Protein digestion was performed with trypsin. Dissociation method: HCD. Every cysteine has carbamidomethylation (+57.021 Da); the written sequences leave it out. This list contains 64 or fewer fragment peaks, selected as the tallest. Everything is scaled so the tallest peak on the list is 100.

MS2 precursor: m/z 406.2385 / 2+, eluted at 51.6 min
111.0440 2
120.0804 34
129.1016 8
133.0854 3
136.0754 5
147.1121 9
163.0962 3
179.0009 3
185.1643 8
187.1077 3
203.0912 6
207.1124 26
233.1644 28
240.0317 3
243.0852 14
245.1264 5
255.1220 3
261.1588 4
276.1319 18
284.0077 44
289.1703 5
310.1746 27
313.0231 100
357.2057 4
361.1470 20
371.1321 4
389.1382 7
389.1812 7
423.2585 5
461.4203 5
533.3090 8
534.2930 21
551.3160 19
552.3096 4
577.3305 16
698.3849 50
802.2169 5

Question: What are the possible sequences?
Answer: IFQIYK (95%)

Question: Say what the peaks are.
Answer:
- 147.1121: y1 +K
- 310.1746: y2 +Y
- 423.2585: y3 +I
- 551.3160: y4 +Q
- 698.3849: y5 +F
- 261.1588: b2 +IF
- 129.1016: y1-H2O
- 533.3090: y4-H2O
- 534.2930: y4-NH3
- 233.1644: a2
- 120.0804: immonium F
- 136.0754: immonium Y